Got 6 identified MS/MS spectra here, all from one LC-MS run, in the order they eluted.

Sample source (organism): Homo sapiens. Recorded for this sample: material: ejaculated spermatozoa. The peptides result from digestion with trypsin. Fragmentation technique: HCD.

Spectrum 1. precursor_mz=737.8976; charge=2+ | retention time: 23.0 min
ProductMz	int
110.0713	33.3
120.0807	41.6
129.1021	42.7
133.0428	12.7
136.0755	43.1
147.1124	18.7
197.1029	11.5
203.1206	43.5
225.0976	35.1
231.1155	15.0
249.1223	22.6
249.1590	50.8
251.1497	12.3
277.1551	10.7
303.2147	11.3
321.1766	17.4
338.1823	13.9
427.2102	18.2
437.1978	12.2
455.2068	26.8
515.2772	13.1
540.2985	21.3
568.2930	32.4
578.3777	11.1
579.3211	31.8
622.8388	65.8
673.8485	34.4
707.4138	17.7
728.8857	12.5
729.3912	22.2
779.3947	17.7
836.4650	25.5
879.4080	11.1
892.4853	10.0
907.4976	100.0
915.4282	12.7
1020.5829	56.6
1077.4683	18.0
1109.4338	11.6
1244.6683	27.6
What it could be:
- MVSHLAEEFKRK: 0.99
Chemical formula: C65H107N19O18S; Precursor mass error: +3.0 ppm
Ion assignments: 110.0713 [immonium H], 120.0807 [immonium F], 129.1021 [y1-H2O], 147.1124 [y1], 197.1029 [SH-CO internal], 203.1206 [a2], 225.0976 [SH internal], 231.1155 [b2], 251.1497 [HL internal], 303.2147 [y2], 338.1823 [SHL internal], 427.2102 [a4], 437.1978 [b4-H2O], 455.2068 [b4], 540.2985 [a5], 568.2930 [b5], 578.3777 [y4], 579.3211 [y9++], 622.8388 [y10++], 707.4138 [y5], 728.8857 [precursor-H2O++], 729.3912 [precursor-NH3++], 836.4650 [y6], 879.4080 [b8-H2O], 907.4976 [y7], 1020.5829 [y8], 1244.6683 [y10]

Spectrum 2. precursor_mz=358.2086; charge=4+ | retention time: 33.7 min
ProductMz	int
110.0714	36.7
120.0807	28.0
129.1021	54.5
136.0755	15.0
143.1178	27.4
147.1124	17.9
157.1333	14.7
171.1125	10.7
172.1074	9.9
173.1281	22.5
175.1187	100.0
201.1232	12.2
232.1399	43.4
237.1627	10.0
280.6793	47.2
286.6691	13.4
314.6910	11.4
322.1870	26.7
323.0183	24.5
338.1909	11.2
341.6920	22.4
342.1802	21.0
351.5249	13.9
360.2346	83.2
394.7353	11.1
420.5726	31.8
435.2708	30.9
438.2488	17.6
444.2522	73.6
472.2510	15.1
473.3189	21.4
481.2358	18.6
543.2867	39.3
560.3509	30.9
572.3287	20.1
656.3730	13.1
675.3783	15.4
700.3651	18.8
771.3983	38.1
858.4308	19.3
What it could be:
- VALRSDLDSLKGR: 0.99
Chemical formula: C60H108N20O20; Precursor mass error: +0.3 ppm
Ion assignments: 143.1178 [a2], 171.1125 [b2], 172.1074 [y3-NH3++], 173.1281 [SL-CO internal], 175.1187 [y1], 201.1232 [SL internal], 232.1399 [y2], 237.1627 [y4++], 280.6793 [y5++], 338.1909 [y6++], 360.2346 [y3], 394.7353 [y7++], 420.5726 [y11+++], 444.2522 [y12+++], 472.2510 [LRSD internal], 473.3189 [y4], 560.3509 [y5], 675.3783 [y6]

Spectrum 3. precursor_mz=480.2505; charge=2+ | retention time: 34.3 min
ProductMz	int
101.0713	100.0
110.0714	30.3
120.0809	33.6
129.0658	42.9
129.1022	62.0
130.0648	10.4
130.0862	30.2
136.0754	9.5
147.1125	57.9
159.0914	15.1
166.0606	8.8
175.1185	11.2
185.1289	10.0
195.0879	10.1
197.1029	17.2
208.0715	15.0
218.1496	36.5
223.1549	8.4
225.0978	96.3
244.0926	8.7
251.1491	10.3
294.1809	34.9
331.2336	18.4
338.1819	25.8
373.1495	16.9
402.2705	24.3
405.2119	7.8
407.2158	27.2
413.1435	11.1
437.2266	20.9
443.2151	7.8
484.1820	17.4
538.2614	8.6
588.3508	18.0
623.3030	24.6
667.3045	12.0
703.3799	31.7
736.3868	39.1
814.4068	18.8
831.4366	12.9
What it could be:
- GAQDWALAK: 0.99
Chemical formula: C43H66N12O13; Precursor mass error: -0.8 ppm
Ion assignments: 101.0713 [a2], 129.0658 [b2], 129.1022 [y1-H2O], 130.0862 [y1-NH3], 147.1125 [y1], 159.0914 [immonium W], 185.1289 [AL internal], 218.1496 [y2], 244.0926 [QD internal], 331.2336 [y3], 373.1495 [DWA internal], 402.2705 [y4], 407.2158 [y7-H2O++], 588.3508 [y5], 703.3799 [y6], 814.4068 [y7-NH3], 831.4366 [y7]

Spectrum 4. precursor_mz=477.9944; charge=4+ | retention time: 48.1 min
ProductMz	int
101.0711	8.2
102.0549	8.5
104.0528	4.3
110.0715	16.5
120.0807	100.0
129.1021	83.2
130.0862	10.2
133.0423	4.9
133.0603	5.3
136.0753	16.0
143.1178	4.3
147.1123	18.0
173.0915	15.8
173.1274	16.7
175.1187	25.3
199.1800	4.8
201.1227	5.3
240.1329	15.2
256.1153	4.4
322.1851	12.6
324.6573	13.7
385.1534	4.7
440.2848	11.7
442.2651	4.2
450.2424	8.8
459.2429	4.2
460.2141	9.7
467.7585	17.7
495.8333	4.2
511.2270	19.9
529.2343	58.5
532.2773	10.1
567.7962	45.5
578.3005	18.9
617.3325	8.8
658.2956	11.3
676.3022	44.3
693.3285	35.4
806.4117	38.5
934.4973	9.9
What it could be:
- ERQDFVAEKLDQQFR: 0.99
Chemical formula: C83H129N25O27; Precursor mass error: -0.3 ppm
Ion assignments: 101.0711 [immonium Q], 102.0549 [a1], 120.0807 [immonium F], 175.1187 [y1], 256.1153 [b4-H2O++], 322.1851 [y2], 442.2651 [AEKL internal], 450.2424 [y3], 459.2429 [y7-NH3++], 467.7585 [y7++], 511.2270 [b4-H2O], 529.2343 [b4], 532.2773 [y8++], 567.7962 [y9++], 578.3005 [y4], 617.3325 [y10++], 658.2956 [b5-H2O], 676.3022 [b5], 693.3285 [y5], 806.4117 [y6], 934.4973 [y7]

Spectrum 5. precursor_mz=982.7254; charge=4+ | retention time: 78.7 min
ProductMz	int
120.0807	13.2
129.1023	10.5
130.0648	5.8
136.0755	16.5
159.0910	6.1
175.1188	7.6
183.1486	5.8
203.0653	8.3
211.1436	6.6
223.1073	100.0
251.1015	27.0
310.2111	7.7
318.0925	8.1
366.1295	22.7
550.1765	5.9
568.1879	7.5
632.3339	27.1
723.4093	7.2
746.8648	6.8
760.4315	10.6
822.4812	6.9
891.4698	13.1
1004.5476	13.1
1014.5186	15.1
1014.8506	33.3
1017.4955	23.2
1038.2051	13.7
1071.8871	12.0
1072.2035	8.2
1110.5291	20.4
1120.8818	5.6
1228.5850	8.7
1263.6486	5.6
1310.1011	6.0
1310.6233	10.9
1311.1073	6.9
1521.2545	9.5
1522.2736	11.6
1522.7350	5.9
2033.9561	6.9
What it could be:
- SYDSDFTAPLVLYHVWPALMENDC(+57.02)VIMKGEAVTR: 0.90
Chemical formula: C176H267N43O53S3; Precursor mass error: +1.1 ppm
Ion assignments: 120.0807 [immonium F], 136.0755 [immonium Y], 159.0910 [immonium W], 175.1188 [y1], 183.1486 [PL-CO internal], 203.0653 [DS internal], 211.1436 [PL internal], 223.1073 [a2], 251.1015 [b2], 310.2111 [PLV internal], 318.0925 [DSD internal], 366.1295 [b3], 550.1765 [b5-H2O], 568.1879 [b5], 632.3339 [y6], 746.8648 [y13++], 760.4315 [y7], 891.4698 [y8], 1004.5476 [y9], 1014.5186 [y26+++], 1014.8506 [y26+++ M+1], 1017.4955 [y18++], 1038.2051 [y27+++], 1071.8871 [y28+++], 1110.5291 [y19++], 1228.5850 [y21++], 1263.6486 [y11], 1521.2545 [y26++], 2033.9561 [y18]

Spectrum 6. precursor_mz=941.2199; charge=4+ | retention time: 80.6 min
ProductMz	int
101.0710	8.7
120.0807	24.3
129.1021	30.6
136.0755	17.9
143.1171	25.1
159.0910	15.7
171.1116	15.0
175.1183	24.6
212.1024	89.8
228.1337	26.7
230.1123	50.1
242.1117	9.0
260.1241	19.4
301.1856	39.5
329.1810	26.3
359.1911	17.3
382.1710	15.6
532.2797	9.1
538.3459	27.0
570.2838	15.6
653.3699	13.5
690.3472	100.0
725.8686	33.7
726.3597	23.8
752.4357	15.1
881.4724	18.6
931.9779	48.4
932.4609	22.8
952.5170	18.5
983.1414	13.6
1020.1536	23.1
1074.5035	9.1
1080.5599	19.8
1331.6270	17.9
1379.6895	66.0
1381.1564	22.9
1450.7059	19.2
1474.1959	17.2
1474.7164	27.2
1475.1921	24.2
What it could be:
- ASAVSTAVQWVNSTITHELQGMAPSDQAEVDHLLR: 0.90
Chemical formula: C161H257N47O55S; Precursor mass error: +0.7 ppm
Ion assignments: 101.0710 [immonium Q], 143.1171 [AV-CO internal], 159.0910 [immonium W], 171.1116 [AV internal], 175.1183 [y1], 212.1024 [b3-H2O], 228.1337 [VQ internal], 230.1123 [b3], 242.1117 [STA-H2O internal], 260.1241 [STA internal], 301.1856 [a4], 329.1810 [b4], 359.1911 [AVST internal], 532.2797 [y9-NH3++], 538.3459 [y4], 570.2838 [b7-H2O], 653.3699 [y5], 690.3472 [y12++], 725.8686 [y13++], 752.4357 [y6], 881.4724 [y7], 952.5170 [y8], 983.1414 [y26+++], 1080.5599 [y9], 1331.6270 [y24++], 1379.6895 [y12], 1381.1564 [y25++], 1450.7059 [y13], 1474.1959 [y26++]